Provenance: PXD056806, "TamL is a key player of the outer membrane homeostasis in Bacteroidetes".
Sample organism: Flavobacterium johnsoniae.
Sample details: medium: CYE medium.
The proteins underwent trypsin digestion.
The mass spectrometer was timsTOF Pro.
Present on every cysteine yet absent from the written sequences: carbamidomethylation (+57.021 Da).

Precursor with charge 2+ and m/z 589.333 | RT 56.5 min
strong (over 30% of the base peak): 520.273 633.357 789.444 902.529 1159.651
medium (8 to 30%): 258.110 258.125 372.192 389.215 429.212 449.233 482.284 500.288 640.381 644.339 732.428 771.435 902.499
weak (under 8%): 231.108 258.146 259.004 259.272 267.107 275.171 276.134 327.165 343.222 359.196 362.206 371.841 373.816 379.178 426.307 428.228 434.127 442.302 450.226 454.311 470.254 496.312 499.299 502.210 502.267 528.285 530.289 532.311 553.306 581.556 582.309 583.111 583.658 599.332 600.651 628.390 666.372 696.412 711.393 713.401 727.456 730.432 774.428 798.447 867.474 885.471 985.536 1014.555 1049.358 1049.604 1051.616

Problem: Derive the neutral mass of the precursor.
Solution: From (m/z − 1.00728) × 2 we get 1176.651 Da.

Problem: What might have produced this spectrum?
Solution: QFLGVLASSQK
Match probability: 0.99
Other possibilities: nothing close

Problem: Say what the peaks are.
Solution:
ion	m/z
y_6	633.357
y_8	789.444
y_9	902.529
y_5	520.273
y_4	449.233
b_4-17	429.212
b_3-17	372.192
y_7	732.428
y_8-18	771.435
b_3	389.215
b_6-18	640.381
b_2-18	258.125
y_2	275.171
y_2-17	258.146
y_3	362.206
b_5-17	528.285
b_2	276.134
b_4-18	428.228
y_10	1049.604
b_9-18	885.471
b_8-18	798.447
y_5-18	502.267

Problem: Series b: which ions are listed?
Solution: b2 and b3.